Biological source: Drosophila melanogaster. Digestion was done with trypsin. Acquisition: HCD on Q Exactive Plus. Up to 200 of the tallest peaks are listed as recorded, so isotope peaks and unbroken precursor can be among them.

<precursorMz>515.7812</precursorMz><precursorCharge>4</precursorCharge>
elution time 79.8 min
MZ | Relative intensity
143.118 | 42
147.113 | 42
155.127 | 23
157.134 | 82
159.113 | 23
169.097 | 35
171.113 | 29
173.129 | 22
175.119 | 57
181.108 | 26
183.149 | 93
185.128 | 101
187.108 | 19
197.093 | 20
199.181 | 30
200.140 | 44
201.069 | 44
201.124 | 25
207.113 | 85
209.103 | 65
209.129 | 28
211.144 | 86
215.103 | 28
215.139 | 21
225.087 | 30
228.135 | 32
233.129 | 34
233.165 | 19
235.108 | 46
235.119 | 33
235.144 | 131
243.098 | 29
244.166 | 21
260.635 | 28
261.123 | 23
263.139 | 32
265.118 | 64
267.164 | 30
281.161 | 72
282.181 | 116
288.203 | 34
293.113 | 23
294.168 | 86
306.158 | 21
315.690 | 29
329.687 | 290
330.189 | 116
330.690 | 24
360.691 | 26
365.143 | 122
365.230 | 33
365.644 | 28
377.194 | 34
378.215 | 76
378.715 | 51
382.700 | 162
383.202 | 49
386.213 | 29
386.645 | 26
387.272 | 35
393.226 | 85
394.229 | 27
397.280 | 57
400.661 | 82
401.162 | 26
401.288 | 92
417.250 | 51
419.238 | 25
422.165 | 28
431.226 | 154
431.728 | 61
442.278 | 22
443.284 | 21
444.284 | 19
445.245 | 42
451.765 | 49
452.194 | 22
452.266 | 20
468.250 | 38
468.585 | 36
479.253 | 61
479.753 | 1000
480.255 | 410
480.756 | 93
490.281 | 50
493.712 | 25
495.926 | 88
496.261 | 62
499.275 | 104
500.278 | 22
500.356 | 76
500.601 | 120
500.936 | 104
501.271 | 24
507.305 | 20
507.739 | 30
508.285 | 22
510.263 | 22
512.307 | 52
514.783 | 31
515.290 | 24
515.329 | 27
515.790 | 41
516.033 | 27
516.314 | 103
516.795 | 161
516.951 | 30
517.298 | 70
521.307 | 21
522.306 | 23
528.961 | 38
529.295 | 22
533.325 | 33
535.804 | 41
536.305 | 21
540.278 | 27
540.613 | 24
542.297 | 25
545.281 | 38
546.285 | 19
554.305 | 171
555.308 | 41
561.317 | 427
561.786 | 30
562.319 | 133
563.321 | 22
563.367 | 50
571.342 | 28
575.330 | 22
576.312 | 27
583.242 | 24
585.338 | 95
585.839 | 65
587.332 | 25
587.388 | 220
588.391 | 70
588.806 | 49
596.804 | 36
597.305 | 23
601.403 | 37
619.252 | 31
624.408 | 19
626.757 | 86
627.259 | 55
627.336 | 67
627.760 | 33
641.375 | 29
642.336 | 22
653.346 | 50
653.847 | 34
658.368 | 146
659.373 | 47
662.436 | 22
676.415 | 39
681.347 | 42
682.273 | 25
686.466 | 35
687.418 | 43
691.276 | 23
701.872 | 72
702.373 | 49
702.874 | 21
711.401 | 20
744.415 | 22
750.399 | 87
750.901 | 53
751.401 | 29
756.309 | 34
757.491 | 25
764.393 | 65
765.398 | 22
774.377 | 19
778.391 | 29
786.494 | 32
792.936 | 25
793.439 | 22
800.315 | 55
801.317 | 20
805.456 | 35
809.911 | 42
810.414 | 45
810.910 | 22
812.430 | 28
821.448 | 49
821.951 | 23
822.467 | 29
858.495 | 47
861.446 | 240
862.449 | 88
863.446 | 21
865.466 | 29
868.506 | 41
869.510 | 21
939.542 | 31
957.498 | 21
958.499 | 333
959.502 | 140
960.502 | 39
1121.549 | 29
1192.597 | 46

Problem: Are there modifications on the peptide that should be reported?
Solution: Yes: a heavy SILAC label on R19.

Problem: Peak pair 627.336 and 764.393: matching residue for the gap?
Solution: They sit 137.057 apart, and that matches histidine (H) (residue mass 137.059).

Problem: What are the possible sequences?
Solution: ALAHPAPPLAYPPHDDVIR[Label:13C(6)15N(4)] 99%

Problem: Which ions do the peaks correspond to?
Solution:
  157.134 a(2)+
  169.097 int. PA
  181.108 int. AH-CO
  183.149 int. PL-CO
  185.128 b(2)+
  187.108 int. DV-CO
  207.113 int. AY-CO
  209.103 int. AH
  211.144 int. PL
  215.103 int. DV
  233.129 int. YP-CO
  235.108 int. AY
  235.119 int. HP
  261.123 int. YP
  281.161 b(6)++
  282.181 int. PLA
  306.158 int. AHP
  329.687 b(7)++
  330.189 b(7)++ 13C
  330.690 b(7)++ 13C2
  365.230 a(4)+
  377.194 int. AHPA
  378.215 b(8)++
  378.715 b(8)++ 13C
  382.700 y(6)++
  383.202 y(6)++ 13C
  393.226 b(4)+
  394.229 b(4)+ 13C
  397.280 y(3)+
  419.238 int. LAHP
  431.226 y(7)++
  431.728 y(7)++ 13C
  445.245 int. PLAY
  468.250 y(12)+++
  468.585 y(12)+++ 13C
  479.753 y(8)++
  480.255 y(8)++ 13C
  480.756 y(8)++ 13C2
  490.281 b(5)+
  500.601 y(13)+++
  500.936 y(13)+++ 13C
  501.271 y(13)+++ 13C2
  512.307 y(4)+
  542.297 int. PPLAY
  561.317 b(6)+
  562.319 b(6)+ 13C
  563.321 b(6)+ 13C2
  596.804 y(10)++
  597.305 y(10)++ 13C
  627.336 y(5)+
  653.346 y(11)++
  653.847 y(11)++ 13C
  658.368 b(7)+
  659.373 b(7)+ 13C
  701.872 y(12)++
  702.373 y(12)++ 13C
  702.874 y(12)++ 13C2
  750.399 y(13)++
  750.901 y(13)++ 13C
  751.401 y(13)++ 13C2
  764.393 y(6)+
  765.398 y(6)+ 13C
  861.446 y(7)+
  862.449 y(7)+ 13C
  863.446 y(7)+ 13C2
  868.506 b(9)+
  869.510 b(9)+ 13C
  939.542 b(10)+
  958.499 y(8)+
  959.502 y(8)+ 13C
  960.502 y(8)+ 13C2
  1192.597 y(10)+